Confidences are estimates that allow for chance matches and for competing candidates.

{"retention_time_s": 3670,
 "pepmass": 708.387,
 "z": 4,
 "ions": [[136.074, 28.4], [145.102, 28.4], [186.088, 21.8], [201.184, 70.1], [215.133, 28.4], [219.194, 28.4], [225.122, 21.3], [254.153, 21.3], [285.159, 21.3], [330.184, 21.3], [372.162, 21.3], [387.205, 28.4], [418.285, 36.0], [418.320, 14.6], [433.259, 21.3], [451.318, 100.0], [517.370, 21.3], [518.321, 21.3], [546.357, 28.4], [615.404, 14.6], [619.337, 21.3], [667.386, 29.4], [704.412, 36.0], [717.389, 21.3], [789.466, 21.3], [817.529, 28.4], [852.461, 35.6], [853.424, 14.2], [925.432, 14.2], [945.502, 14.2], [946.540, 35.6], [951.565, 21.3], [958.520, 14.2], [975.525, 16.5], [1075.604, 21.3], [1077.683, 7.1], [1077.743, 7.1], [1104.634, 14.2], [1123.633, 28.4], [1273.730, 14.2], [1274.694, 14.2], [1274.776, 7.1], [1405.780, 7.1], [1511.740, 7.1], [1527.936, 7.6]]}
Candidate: [+304.2054]-IQSALEEESVFAVTAVNASEK[+304.2054] (prob. 90%)
Mods: an iTRAQ 8-plex tag on the N-terminus and an iTRAQ 8-plex tag on K21
Calculated mass: 2829.5221 Da
Backbone bonds with an ion: 8 of 20
Organism: Homo sapiens
Measured neutral mass: 2829.519 Da
Stretches of unproven order: I1-Q2, S3-A4, L5-E6, E8-V13, T14-V16, N17-A18, S19-E20
Explained peaks: y1 451.318 | b2 546.357 | y3 667.386 | b4 704.412 | y5 852.461 | b6 946.540 | b7 1075.604 | y8 1123.633

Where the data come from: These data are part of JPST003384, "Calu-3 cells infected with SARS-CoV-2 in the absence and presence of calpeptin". Species of origin: Homo sapiens. Recorded for this sample: strain: Calu-3; material: cells. For digestion, trypsin was used. The measurements were made on TripleTOF 5600.